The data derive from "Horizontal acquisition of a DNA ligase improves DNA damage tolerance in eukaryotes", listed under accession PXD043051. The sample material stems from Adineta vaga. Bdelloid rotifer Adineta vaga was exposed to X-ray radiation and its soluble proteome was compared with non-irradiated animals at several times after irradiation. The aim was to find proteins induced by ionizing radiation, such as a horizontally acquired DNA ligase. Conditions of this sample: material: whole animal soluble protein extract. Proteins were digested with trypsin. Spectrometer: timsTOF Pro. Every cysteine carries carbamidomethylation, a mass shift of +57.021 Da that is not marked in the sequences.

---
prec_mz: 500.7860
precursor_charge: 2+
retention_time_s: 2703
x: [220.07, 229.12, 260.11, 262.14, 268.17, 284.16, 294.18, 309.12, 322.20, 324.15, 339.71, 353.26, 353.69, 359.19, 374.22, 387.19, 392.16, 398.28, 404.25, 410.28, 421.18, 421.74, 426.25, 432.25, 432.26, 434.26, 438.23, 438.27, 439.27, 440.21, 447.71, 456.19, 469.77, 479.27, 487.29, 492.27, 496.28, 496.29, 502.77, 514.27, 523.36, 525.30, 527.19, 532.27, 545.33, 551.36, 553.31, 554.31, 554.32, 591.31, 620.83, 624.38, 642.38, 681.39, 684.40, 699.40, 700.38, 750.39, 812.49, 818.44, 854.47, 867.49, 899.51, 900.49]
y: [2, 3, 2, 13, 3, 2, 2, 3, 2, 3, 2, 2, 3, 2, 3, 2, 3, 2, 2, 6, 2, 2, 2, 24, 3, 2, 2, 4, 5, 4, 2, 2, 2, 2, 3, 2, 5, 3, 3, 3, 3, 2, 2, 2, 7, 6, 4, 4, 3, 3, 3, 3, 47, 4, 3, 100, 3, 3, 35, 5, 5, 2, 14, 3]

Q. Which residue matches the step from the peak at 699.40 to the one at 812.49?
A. Gap of 113.09 observed, consistent with residue mass 113.08 for leucine or isoleucine (L/I).

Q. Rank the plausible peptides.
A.
1) TSLGPLGLDK: 99%

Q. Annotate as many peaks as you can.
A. 229.12 = internal LD, 262.14 = y2, 284.16 = b3-H2O, 359.19 = b4, 432.25 = y4, 438.23 = b5-H2O, 492.27 = precursor-NH3++, 496.28 = internal PLGLD, 545.33 = y5, 624.38 = y6-H2O, 642.38 = y6, 681.39 = y7-H2O, 699.40 = y7, 812.49 = y8, 854.47 = b9, 899.51 = y9

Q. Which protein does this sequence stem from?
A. T-complex protein 1 subunit alpha (EDS130_LOCUS22878, A0A814T2I4, Adineta ricciae), residues 35 to 44 (shared; other genes: 15).

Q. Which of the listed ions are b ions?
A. b4 and b9.

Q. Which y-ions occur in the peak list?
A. y2, y4, y5, y6, y7, y8 and y9.

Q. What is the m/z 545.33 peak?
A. The ion y5 gives the peak at m/z 545.33; it corresponds to the last 5 residues (LGLDK), charge 1+.